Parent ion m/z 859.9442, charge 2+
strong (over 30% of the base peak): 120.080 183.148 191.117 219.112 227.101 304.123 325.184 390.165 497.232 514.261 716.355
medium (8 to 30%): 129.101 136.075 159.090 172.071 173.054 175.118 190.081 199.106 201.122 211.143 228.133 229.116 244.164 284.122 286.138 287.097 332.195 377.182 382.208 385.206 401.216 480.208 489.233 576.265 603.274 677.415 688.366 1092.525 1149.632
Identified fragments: {"190.081": "y2 +GN", "304.123": "y3 +N", "514.261": "y5 +PI", "219.112": "b2 +AF", "332.195": "b3 +L", "716.355": "b7", "1092.525": "b10 +YVN", "172.071": "y2-H2O", "173.054": "y2-NH3", "287.097": "y3-NH3", "497.232": "y5-NH3", "191.117": "a2", "688.366": "a7", "183.148": "internal LP-CO", "199.106": "internal PE-CO", "211.143": "internal LP", "227.101": "internal PE", "228.133": "internal NL", "325.184": "internal NLP", "377.182": "internal YVN", "382.208": "internal PING", "390.165": "internal PEY", "489.233": "internal PEYV", "603.274": "internal PEYVN", "120.080": "imm. F", "136.075": "imm. Y"}
Suggested sequence: AFLASPEYVNLPINGN (fairly high, 90%)
Chemical formula: C79H119N19O24
Precursor mass error: +3.7 ppm
Share of listed intensity explained: 79%
Backbone bonds with an ion: 7 of 15
Protein match: Glutathione S-transferase P (GSTP1, P09211)
Termini: one end was not made by the enzyme
Stretches of unproven order: A1-F2, A4-E7, Y8-N10, P12-I13, G15-N16

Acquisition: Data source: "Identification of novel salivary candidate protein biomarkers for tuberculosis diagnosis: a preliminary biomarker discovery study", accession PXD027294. In terms of species, the sample is from Homo sapiens. Experimental condition: material: saliva. Digestion protease: trypsin. The instrument in this experiment was Q Exactive; ions were fragmented by HCD.